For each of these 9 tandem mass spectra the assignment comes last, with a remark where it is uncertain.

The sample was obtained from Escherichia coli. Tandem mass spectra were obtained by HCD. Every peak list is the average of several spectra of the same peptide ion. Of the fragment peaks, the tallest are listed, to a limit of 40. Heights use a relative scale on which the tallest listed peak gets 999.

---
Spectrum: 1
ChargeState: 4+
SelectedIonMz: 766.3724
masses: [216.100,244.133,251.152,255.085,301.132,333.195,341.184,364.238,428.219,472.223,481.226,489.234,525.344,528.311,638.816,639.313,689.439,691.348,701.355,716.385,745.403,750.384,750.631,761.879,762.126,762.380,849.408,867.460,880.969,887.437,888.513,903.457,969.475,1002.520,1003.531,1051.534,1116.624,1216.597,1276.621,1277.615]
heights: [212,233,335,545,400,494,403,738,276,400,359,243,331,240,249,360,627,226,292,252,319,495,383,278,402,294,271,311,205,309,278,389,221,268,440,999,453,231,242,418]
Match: HYM[+15.9949]FHTKPEDLTDSERQEITAALWK, probability 90%
Molecular formula: C136H204N36O43S
Labelled peaks: 333.195 y2 | 716.385 y12++ | 880.969 y15++ | 1051.534 y18++ | 701.355 y18+++ | 691.348 y23++++ | 301.132 b2 | 481.226 b7++ | 849.408 b21+++ | 472.223 b7-H2O++ | 750.384 precursor-CH4SO++++ | 761.879 precursor-H2O++++ | 762.126 precursor-NH3++++ | 244.133 int. TAA | 750.631 precursor-CH4SO++++ 13C | 762.380 precursor-NH3++++ 13C

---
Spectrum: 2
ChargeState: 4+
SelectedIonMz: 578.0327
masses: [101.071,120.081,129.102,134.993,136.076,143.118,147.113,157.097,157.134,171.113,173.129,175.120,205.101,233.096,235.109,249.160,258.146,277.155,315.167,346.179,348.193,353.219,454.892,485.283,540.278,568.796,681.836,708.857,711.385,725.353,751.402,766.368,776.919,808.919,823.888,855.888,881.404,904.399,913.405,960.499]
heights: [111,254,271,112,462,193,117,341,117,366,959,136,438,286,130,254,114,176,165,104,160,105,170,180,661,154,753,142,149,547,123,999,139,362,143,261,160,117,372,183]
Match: IGLSLDGGM[+15.9949]SPADWRHDVNPR, probability 90%
Molecular formula: C98H153N31O32S
Labelled peaks: 175.120 y1 | 485.283 y4 | 540.278 y8++ | 681.836 y11++ | 454.892 y11+++ | 725.353 y12++ | 855.888 y15++ | 913.405 y16++ | 171.113 b2 | 823.888 y15-CH4SO++ | 881.404 y16-CH4SO++ | 353.219 b4-H2O | 904.399 b17-NH3++ | 143.118 a2 | 258.146 int. GLS

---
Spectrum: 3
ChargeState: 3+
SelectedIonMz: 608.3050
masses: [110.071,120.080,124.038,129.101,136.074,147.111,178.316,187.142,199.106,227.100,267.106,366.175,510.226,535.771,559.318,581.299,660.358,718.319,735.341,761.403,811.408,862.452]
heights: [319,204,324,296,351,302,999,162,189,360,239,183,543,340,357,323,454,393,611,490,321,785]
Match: IGVM[+15.9949]FGNPETTTGGNALK, probability 90%
Molecular formula: C78H127N21O27S
Labelled peaks: 147.111 y1 | 559.318 y6 | 660.358 y7 | 761.403 y8 | 862.452 y9 | 735.341 b7 | 129.101 y1-H2O | 535.771 y11-H2O++ | 718.319 b7-NH3 | 199.106 int. PE-CO | 227.100 int. PE | 120.080 imm F

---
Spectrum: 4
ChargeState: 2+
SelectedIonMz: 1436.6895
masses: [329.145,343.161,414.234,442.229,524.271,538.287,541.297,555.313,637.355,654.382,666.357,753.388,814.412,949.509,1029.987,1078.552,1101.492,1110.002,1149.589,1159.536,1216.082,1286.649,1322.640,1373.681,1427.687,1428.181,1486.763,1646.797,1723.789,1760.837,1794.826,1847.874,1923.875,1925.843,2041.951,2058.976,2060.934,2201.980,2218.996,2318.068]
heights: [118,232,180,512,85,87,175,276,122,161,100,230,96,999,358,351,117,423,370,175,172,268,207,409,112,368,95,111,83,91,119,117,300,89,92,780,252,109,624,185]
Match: IDNVLVC[+57.0215]PNSNC[+57.0215]ISHAEPVSSSFAVR, probability 99%
Molecular formula: C121H194N36O41S2
Labelled peaks: 666.357 y6 | 753.388 y7 | 949.509 y9 | 1078.552 y10 | 1149.589 y11 | 1286.649 y12 | 1373.681 y13 | 1486.763 y14 | 1646.797 y15 | 1760.837 y16 | 1847.874 y17 | 2058.976 y19 | 1029.987 y19++ | 2218.996 y20 | 1110.002 y20++ | 2318.068 y21 | 1159.536 y21++ | 1216.082 y22++ | 1322.640 y24++ | 343.161 b3 | 442.229 b4 | 555.313 b5 | 654.382 b6 | 814.412 b7 | 1723.789 b15 | 1794.826 b16 | 1923.875 b17 | 2041.951 y19-NH3 | 2201.980 y20-NH3 | 1101.492 y20-NH3++ | 538.287 b5-NH3 | 637.355 b6-NH3 | 414.234 a4 | 1427.687 precursor-H2O++ | 1428.181 precursor-NH3++ | 329.145 int. DNV

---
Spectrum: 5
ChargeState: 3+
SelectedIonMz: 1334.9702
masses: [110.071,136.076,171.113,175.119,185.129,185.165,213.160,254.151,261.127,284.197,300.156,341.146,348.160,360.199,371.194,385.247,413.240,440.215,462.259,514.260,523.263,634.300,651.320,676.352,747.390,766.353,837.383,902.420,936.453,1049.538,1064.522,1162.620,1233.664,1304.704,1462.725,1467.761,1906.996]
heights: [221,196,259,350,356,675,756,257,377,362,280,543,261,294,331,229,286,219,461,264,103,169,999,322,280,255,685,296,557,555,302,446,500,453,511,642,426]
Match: IVAEAAC[+57.0215]AEGETIHNM[+15.9949]PGGATPDQVYAALLVADQYGQR, probability 90%
Molecular formula: C171H268N48O59S2
Labelled peaks: 175.119 y1 | 360.199 y3 | 523.263 y4 | 651.320 y5 | 766.353 y6 | 837.383 y7 | 936.453 y8 | 1049.538 y9 | 1162.620 y10 | 1233.664 y11 | 1304.704 y12 | 1467.761 y13 | 213.160 b2 | 284.197 b3 | 413.240 b4 | 634.300 y5-NH3 | 185.165 a2 | 385.247 a4 | 171.113 int. VA | 185.129 int. AL | 300.156 int. VAE | 341.146 int. PDQ | 371.194 int. VAEA | 440.215 int. PDQV | 110.071 imm H | 136.076 imm Y

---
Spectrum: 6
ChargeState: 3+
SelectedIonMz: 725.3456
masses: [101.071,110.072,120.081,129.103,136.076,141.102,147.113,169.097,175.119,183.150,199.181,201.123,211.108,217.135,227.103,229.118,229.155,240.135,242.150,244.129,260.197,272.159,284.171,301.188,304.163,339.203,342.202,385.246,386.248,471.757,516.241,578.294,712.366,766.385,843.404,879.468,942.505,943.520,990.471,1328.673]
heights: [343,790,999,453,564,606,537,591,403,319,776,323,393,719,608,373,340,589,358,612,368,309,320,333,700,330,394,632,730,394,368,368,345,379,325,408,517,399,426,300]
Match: IGENPGYDPLQFMLDEAHK, probability 90%
Molecular formula: C97H144N24O31S
Labelled peaks: 147.113 y1 | 284.171 y2 | 712.366 y6 | 843.404 y7 | 990.471 y8 | 1328.673 y11 | 129.103 y1-H2O | 272.159 a3 | 339.203 int. PLQ | 101.071 imm Q | 110.072 imm H | 120.081 imm F | 136.076 imm Y

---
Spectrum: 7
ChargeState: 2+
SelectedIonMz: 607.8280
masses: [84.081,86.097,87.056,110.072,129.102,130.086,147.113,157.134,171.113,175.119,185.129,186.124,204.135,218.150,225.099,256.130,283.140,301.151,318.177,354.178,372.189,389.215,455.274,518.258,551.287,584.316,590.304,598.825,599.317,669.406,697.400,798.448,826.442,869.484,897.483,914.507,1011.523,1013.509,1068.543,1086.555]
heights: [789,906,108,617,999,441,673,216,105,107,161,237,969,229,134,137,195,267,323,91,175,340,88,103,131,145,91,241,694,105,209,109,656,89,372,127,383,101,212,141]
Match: IANRELEANGK, probability 99%
Molecular formula: C50H87N17O18
Labelled peaks: 147.113 y1 | 204.135 y2 | 318.177 y3 | 389.215 y4 | 518.258 y5 | 551.287 y10++ | 185.129 b2 | 455.274 b4 | 584.316 b5 | 697.400 b6 | 826.442 b7 | 897.483 b8 | 1011.523 b9 | 1068.543 b10 | 129.102 y1-H2O | 130.086 y1-NH3 | 186.124 y2-H2O | 301.151 y3-NH3 | 372.189 y4-NH3 | 1013.509 y9-NH3 | 157.134 a2 | 669.406 a6 | 798.448 a7 | 869.484 a8 | 598.825 precursor-H2O++ | 599.317 precursor-NH3++ | 84.081 imm K-NH3 | 86.097 imm L/I | 87.056 imm N

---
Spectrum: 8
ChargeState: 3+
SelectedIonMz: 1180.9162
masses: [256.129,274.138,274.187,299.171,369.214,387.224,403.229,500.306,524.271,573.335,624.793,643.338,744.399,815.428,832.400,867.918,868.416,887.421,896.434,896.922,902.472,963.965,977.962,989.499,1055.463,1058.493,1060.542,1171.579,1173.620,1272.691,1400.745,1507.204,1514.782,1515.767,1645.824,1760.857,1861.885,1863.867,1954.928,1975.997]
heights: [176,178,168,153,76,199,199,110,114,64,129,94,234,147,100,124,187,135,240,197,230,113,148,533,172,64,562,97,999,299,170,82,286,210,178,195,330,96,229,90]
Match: ISEETHHALTELSTNAGYPITETLSGSGDLGQVL, probability 60%; else none of these, probability 40%
Labelled peaks: 624.793 b11++ | 832.400 b15++ | 867.918 b16++ | 896.434 b17++ | 1954.928 b18 | 977.962 b18++ | 868.416 b16++ 13C | 896.922 b17++ 13C

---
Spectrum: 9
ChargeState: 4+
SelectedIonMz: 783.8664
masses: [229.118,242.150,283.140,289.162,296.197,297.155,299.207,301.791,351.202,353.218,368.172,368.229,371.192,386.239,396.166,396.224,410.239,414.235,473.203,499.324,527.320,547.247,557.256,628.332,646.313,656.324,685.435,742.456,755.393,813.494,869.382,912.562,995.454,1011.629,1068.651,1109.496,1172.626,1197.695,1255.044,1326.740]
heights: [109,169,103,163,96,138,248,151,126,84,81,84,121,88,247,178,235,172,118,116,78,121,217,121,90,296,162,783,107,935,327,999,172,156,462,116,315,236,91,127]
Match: IGGVSLPPYDSLNLGAHC[+57.0215]GDNPDHVEENR, probability 90%
Molecular formula: C132H202N40O47S
Labelled peaks: 289.162 y2 | 547.247 y4 | 646.313 y5 | 995.454 y8 | 1109.496 y9 | 1255.044 y22++ | 869.382 y23+++ | 414.235 b5 | 527.320 b6 | 396.224 b5-H2O | 386.239 a5 | 499.324 a6